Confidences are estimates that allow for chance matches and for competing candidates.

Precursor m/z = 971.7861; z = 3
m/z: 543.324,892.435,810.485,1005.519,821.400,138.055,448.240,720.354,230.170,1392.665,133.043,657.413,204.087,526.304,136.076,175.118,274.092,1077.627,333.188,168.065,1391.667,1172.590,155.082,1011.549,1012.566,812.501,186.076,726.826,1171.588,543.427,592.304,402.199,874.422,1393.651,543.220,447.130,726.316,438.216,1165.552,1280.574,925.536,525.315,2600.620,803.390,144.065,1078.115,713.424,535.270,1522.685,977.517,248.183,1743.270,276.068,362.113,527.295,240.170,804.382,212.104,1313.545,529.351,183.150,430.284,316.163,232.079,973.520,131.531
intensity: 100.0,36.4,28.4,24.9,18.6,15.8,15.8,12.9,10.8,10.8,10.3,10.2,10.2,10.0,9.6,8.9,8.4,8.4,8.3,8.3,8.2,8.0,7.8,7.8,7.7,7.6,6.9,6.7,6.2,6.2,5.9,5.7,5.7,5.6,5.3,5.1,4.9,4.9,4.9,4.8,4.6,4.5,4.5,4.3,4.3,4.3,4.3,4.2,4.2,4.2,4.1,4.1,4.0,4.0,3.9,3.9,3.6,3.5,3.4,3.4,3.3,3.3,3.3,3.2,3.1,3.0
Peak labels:
y1 +R: 175.118
y3 +GT: 333.188
y5 +PI: 543.324
y7 +GI: 713.424
y8 +P: 810.485
y10 +SN: 1011.549
y11 +C(cam): 1171.588
y13 +GY: 1391.667
b1 +(tmt)-W(diox): 448.240
b2 +S: 535.270
b4 +GQ: 720.354
b5 +T: 821.400
b6 +A: 892.435
b7 +I: 1005.519
b8 +C(cam): 1165.552
b9 +D: 1280.574
b12 +NGA: 1522.685
y3-NH3: 316.163
y5-H2O: 525.315
y5-NH3: 526.304
b5-H2O: 803.390
b5-NH3: 804.382
b6-H2O: 874.422
a7: 977.517
int(PG): 155.082
int(NP): 212.104
int(C(cam)SN): 362.113
int(C(cam)DNG): 447.130
immonium C(cam): 133.043
immonium Y: 136.076
cleaved tag: 230.170
y11 13C: 1172.590
y13 13C: 1392.665
Proposed peptide: (tmt)-W(diox)SGQTAIC(cam)DNGAGYC(cam)SNPGIPIGTR, probability 90%
Modified residues: a TMT 6/10/11-plex tag on the N-terminus, dioxidation on W1, carbamidomethylation on C8 and carbamidomethylation on C15
Theoretical neutral mass: 2912.3384 Da
Share of listed intensity explained: 68%
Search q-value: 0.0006
Precursor neutral mass: 2912.336 Da
Stretches of unproven order: G3-Q4, N10-A12, G13-Y14, S16-N17, G19-I20, P21-I22, G23-T24

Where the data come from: Biological source: Homo sapiens. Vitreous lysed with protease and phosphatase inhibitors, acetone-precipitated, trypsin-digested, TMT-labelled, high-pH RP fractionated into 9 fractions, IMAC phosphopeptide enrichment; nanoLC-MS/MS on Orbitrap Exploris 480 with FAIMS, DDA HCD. The sample: material: vitreous humor. The digestion used trypsin. The instrument was Orbitrap Exploris 480, and the fragmentation method was HCD.